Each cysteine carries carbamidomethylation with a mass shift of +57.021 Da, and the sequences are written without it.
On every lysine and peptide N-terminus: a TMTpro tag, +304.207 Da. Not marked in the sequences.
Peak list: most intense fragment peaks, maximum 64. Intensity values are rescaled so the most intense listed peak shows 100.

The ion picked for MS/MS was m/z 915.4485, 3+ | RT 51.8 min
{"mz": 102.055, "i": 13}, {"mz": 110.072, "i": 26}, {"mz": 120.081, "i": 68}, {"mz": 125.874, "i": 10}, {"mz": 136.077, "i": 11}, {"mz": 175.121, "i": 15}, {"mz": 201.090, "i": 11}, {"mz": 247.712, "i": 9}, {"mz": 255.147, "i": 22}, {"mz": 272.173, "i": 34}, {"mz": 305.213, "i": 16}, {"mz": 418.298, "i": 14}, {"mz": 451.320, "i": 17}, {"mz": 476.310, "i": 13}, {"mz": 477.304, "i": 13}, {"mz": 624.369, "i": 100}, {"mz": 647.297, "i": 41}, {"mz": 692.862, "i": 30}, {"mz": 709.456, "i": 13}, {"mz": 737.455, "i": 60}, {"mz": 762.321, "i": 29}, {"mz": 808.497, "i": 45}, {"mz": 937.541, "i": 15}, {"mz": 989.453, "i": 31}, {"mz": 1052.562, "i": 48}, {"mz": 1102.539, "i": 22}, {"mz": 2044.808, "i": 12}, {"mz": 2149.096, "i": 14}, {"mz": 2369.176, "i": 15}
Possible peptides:
  TAFLAEDFNAEEINLDCTNPR, confident
Elemental formula: C112[13C]7H183N29[15N]2O41S | Intensity explained: 74% | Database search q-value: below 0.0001 | Source protein: Rab-like protein 3 (Rabl3, Q9D4V7) | Location: 164-184 | Taxon: Mus musculus | Precursor neutral mass: 2743.324 Da
Annotated peaks: 175.121 y1 | 272.173 y2 | 647.297 y5 | 762.321 y6 | 989.453 y8 | 1102.539 y9 | 477.304 b2 | 624.369 b3 | 737.455 b4 | 808.497 b5 | 937.541 b6 | 1052.562 b7 | 255.147 y2-NH3 | 201.090 int AE | 102.055 imm E | 120.081 imm F

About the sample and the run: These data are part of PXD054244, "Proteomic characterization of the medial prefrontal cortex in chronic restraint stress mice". The sample was obtained from Mus musculus. The sample: material: medial prefrontal cortex. The enzyme used for digestion was trypsin. The peptides were measured on Orbitrap Fusion Lumos.